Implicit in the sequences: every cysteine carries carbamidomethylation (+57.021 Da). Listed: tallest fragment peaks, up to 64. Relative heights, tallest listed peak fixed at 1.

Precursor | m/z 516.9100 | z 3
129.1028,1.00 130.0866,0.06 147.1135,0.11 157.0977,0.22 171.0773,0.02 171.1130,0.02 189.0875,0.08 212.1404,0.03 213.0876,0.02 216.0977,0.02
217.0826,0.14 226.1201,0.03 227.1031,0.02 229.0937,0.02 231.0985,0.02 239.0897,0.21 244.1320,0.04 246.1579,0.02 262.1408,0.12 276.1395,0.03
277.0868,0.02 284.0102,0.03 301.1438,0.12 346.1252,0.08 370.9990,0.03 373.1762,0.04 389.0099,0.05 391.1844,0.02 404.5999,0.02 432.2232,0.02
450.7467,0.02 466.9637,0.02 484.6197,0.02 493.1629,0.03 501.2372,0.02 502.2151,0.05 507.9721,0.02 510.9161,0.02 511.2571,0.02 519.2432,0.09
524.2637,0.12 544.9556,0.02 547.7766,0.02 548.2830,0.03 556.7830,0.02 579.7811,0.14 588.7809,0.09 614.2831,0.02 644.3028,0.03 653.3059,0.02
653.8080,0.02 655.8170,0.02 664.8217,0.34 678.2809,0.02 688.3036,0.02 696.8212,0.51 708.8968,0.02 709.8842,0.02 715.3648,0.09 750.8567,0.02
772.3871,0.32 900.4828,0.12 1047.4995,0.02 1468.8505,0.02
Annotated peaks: 129.1028 a_2; 130.0866 y_1-NH3; 147.1135 y_1; 157.0977 b_2; 189.0875 int. SE-CO; 217.0826 int. SE; 226.1201 b_3-H2O; 244.1320 b_3; 262.1408 y_2; 276.1395 int. M[Oxidation]K; 277.0868 int. EM[Oxidation]; 301.1438 y_5-NH3²⁺; 346.1252 int. SEE; 373.1762 b_4; 391.1844 y_3; 450.7467 y_8²⁺; 493.1629 int. SEEM[Oxidation]; 501.2372 y_4-H2O; 502.2151 b_5; 510.9161 parent-H2O³⁺; 519.2432 y_4; 524.2637 y_9²⁺; 556.7830 y_10-CH4SO²⁺; 579.7811 b_11²⁺; 588.7809 y_10²⁺; 644.3028 b_12²⁺; 653.3059 y_11²⁺; 653.8080 y_11²⁺ 13C; 664.8217 y_12-CH4SO²⁺; 688.3036 y_12-NH3²⁺; 696.8212 y_12²⁺; 715.3648 y_6; 772.3871 y_7; 900.4828 y_8
Ranking:
1. GVSEEM[Oxidation]KGPVQEDK	0.90
Modifications: oxidation on M6; Molecular formula: C63H105N17O26S; Monoisotopic mass: 1547.7137 Da; Bonds covered: 11 of 13; From protein: Raftlin (RFTN1, Q14699); Species: Homo sapiens

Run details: The sample derives from Homo sapiens. The data were collected using HCD fragmentation.